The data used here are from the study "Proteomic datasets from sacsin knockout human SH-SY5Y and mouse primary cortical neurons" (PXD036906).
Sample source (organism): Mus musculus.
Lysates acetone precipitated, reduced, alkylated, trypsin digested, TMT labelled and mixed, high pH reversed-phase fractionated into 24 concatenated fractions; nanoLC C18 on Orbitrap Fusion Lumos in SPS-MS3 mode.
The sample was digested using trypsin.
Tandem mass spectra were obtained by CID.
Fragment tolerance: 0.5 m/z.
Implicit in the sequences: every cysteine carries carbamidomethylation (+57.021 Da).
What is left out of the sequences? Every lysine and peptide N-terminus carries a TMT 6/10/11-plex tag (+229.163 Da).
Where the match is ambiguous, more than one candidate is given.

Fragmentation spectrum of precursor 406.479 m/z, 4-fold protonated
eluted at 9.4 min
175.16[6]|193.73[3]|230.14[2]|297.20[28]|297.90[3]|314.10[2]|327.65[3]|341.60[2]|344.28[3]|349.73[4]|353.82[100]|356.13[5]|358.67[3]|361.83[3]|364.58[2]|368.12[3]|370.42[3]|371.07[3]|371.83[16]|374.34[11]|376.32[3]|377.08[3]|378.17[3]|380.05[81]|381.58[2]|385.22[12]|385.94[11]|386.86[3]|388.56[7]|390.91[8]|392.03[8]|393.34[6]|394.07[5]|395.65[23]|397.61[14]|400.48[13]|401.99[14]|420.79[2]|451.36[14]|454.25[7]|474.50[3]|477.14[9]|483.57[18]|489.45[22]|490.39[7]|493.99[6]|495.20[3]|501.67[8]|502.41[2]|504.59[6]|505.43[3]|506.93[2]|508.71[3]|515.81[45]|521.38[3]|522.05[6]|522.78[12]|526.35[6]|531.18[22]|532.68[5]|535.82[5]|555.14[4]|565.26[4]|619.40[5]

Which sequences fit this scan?
RQTTANEVYRR [99%]

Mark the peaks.
y1 175.16, y4(2+) or y7-H2O(3+) 297.20, b5-H2O(2+) 385.22, precursor-H2O(4+) 401.99, b6(2+) 451.36, b7(2+) 515.81

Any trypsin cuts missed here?
It contains 2, located after R1 and R10.